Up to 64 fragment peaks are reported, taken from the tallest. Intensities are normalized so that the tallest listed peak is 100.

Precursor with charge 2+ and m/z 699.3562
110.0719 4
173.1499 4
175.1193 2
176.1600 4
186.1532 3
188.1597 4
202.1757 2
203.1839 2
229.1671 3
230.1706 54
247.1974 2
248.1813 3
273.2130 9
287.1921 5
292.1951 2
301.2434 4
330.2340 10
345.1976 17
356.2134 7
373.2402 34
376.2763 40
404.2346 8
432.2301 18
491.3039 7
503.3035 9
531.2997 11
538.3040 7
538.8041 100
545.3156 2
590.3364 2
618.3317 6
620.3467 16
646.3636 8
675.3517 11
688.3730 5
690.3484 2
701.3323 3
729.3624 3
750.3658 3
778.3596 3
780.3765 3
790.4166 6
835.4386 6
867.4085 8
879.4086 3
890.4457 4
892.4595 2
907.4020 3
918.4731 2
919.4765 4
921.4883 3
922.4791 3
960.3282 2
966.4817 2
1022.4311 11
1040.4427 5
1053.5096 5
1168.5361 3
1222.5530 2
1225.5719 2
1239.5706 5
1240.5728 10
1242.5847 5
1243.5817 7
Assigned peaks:
* 376.2763 = y1 +K[+229.1629]
* 491.3039 = y2 +D
* 620.3467 = y3 +E
* 780.3765 = y4 +C[+57.0215]
* 867.4085 = y5 +S
* 966.4817 = y6 +V
* 1053.5096 = y7 +S
* 345.1976 = b1 +[+229.1629]-D
* 432.2301 = b2 +S
* 531.2997 = b3 +V
* 618.3317 = b4 +S
* 778.3596 = b5 +C[+57.0215]
* 907.4020 = b6 +E
* 1022.4311 = b7 +D
* 404.2346 = a2
* 503.3035 = a3
* 590.3364 = a4
* 750.3658 = a5
* 879.4086 = a6
* 690.3484 = precursor-18^2
* 230.1706 = whole tag
Suggested sequence: [+229.1629]-DSVSC[+57.0215]EDK[+229.1629] (confident)
PTMs: a TMT 6/10/11-plex tag on the N-terminus, carbamidomethylation on C5 and a TMT 6/10/11-plex tag on K8 | Molecular formula: C51[13C]8H98N12[15N]2O22S | Error: +4.9 ppm | Share of listed intensity explained: 42% | Taxon: Mus musculus | Neutral mass: 1396.698 Da

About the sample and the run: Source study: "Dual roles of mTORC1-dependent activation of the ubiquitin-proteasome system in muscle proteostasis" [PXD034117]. Sample from Mus musculus. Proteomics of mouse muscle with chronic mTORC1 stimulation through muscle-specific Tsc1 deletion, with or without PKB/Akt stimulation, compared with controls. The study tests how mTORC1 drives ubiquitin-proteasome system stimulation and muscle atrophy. Sample details: material: skeletal muscle. Digested with trypsin. MS used: Q Exactive HF.